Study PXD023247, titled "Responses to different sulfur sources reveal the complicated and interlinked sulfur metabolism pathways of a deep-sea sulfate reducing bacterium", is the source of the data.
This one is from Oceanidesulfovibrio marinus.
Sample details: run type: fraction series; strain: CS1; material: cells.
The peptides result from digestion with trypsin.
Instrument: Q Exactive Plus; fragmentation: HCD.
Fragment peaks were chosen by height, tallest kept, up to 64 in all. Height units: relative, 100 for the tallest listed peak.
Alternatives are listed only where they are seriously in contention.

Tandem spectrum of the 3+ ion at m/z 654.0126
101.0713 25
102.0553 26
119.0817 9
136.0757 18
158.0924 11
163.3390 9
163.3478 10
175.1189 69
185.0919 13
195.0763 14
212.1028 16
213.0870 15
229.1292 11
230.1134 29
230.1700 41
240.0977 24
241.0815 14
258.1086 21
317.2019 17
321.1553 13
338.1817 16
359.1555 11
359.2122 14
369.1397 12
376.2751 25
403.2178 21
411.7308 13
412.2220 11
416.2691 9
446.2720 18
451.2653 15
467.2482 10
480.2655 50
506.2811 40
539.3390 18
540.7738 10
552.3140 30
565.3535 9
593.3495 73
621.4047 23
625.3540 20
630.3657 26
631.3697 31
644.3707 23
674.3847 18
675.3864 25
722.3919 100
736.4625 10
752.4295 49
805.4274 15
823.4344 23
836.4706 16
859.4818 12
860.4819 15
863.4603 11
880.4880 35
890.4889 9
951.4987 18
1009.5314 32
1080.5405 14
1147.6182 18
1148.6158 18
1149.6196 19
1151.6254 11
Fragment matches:
| m/z | ion |
|---|---|
| 101.0713 | immonium Q |
| 102.0553 | immonium E |
| 136.0757 | immonium Y |
| 158.0924 | y1-NH3 |
| 175.1189 | y1 |
| 212.1028 | int TQ-H2O |
| 230.1134 | int TQ |
| 230.1700 | whole tag |
| 240.0977 | int QE-H2O |
| 258.1086 | int QE |
| 317.2019 | b1 |
| 321.1553 | y2-NH3 |
| 338.1817 | y2 |
| 359.1555 | int ETQ |
| 451.2653 | y3 |
| 480.2655 | b2 |
| 552.3140 | y4 |
| 565.3535 | a3 |
| 593.3495 | b3 |
| 722.3919 | b4 |
| 752.4295 | y6 |
| 805.4274 | b5-H2O |
| 823.4344 | b5 |
| 863.4603 | y7-NH3 |
| 880.4880 | y7 |
| 951.4987 | b6 |
| 1009.5314 | y8 |
| 1080.5405 | b7 |
Candidate: (tmt)-SYIETQEQVTTLYR
Match probability: 0.99
Modified residues: a TMT 6/10/11-plex tag on the N-terminus
Chemical formula: C84[13C]4H139N20[15N]O29
Precursor error: +0.4 ppm
Intensity explained: 58%
Cleavages seen: 12 of 13
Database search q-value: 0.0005
Protein: Alpha-1,4 glucan phosphorylase (DQK91_00720, A0A6P1ZKK9)
Residues: 792-805
Organism: Oceanidesulfovibrio marinus
Order not shown by the fragments: V9-T10